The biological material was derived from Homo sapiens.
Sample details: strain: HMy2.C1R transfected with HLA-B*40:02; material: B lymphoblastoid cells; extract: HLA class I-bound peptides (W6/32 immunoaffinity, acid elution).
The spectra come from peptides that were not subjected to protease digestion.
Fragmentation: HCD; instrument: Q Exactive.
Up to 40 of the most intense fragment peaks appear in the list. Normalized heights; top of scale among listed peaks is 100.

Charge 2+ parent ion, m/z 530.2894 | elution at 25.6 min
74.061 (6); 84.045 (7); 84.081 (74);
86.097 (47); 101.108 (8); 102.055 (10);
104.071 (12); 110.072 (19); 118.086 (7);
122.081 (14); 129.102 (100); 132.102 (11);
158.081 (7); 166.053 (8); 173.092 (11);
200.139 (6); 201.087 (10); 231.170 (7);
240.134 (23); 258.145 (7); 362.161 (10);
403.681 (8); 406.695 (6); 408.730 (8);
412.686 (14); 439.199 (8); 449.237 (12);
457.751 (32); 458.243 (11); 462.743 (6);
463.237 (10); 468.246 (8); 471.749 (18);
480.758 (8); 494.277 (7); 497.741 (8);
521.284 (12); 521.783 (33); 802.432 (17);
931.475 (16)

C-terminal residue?
Valine [V].

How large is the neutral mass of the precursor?
The m/z less the proton mass (1.00728), all multiplied by 2, is 1058.564 Da.

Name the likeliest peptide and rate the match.
KEAEKENLV - almost certain

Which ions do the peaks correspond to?
84.045 = E-H2O immonium; 84.081 = K-NH3 immonium; 86.097 = L/I immonium; 101.108 = a(1); 102.055 = E immonium; 118.086 = y(1); 231.170 = y(2); 240.134 = b(2)-H2O; 258.145 = b(2); 406.695 = b(7)-NH3(2+); 462.743 = b(8)-H2O(2+); 463.237 = b(8)-NH3(2+); 471.749 = b(8)(2+); 521.284 = precursor-H2O(2+); 802.432 = y(7); 931.475 = y(8)

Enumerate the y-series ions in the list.
y1, y2, y7 and y8.

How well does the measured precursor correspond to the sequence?
Theory gives m/z 530.2877; the error is then +3.3 ppm.